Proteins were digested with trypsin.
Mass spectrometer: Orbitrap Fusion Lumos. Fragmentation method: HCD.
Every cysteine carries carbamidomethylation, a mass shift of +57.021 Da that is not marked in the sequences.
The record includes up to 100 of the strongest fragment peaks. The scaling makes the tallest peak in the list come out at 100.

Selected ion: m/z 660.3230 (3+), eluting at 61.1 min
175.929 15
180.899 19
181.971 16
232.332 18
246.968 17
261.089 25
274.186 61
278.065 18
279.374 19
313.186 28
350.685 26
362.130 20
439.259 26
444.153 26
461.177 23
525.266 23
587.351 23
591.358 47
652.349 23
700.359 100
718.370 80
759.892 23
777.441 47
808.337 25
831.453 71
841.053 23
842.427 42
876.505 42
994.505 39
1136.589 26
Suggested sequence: GMNASPEGVAAYLSENAGKL (confidence 0.90)
Elemental formula: C84H135N23O30S
Calculated mass: 1977.9466 Da
Precursor error: +0.3 ppm
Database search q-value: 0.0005
Order taken from the database: G1-S5, P6-V9, S14-L20
Interpreted peaks:
mz,ion
350.685,y7-H2O++
444.153,b5-NH3
461.177,b5
525.266,PEGVAA internal
700.359,y7-H2O
718.370,y7
759.892,y15++
831.453,y8
994.505,y9
1136.589,y11
Likely also present: HGVALLWVMEAAPVDDVR (3+), giving y2 274.186, b6 591.358, b7 777.441, y8 842.427, b8 876.505